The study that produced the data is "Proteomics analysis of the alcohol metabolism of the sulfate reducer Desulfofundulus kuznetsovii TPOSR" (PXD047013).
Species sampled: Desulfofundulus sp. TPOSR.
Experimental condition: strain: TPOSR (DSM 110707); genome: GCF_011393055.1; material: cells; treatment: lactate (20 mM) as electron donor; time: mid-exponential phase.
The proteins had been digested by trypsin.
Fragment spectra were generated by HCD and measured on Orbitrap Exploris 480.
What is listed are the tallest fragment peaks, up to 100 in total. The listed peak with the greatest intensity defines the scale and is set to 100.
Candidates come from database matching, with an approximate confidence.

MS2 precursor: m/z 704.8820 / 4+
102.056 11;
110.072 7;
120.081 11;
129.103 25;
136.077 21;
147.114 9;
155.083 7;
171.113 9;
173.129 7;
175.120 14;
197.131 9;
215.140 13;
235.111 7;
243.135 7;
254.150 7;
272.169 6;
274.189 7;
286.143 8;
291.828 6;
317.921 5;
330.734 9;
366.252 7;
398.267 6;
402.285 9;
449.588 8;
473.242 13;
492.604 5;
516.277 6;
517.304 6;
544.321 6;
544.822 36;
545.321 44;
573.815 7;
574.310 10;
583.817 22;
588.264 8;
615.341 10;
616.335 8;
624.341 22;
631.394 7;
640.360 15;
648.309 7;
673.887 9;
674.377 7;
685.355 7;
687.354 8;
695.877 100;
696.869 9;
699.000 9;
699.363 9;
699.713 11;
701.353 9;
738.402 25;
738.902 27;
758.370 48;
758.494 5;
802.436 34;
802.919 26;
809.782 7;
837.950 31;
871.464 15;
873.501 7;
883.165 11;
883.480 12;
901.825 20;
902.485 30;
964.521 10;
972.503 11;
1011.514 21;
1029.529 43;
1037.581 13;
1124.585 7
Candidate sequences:
1. HKLPVIAGESNTVEAGALGTIGIDYYK	0.99
Elemental formula: C127H202N32O40 | Calculated mass: 2815.4756 Da | Precursor mass error: +8.3 ppm | Bonds covered: 15 of 26 | Measured neutral mass: 2815.499 Da
What each peak is: imm. E at 102.056, imm. H at 110.072, y1-H2O at 129.103, imm. Y at 136.077, y1 at 147.114, int(GID) at 286.143, b13+++ at 449.588, y3 at 473.242, b14+++ at 492.604, b15+++ at 516.277, b11++ at 573.815, y4 at 588.264, b12-H2O++ at 615.341, b12++ at 624.341, b13++ at 673.887, y5 at 701.353, b14++ at 738.402, b14++ isotope at 738.902, y6 at 758.370, b16++ at 802.436, b17++ at 837.950, y7 at 871.464, b20-H2O++ at 964.521, y8 at 972.503, y9-H2O at 1011.514, y9 at 1029.529, y10-H2O at 1124.585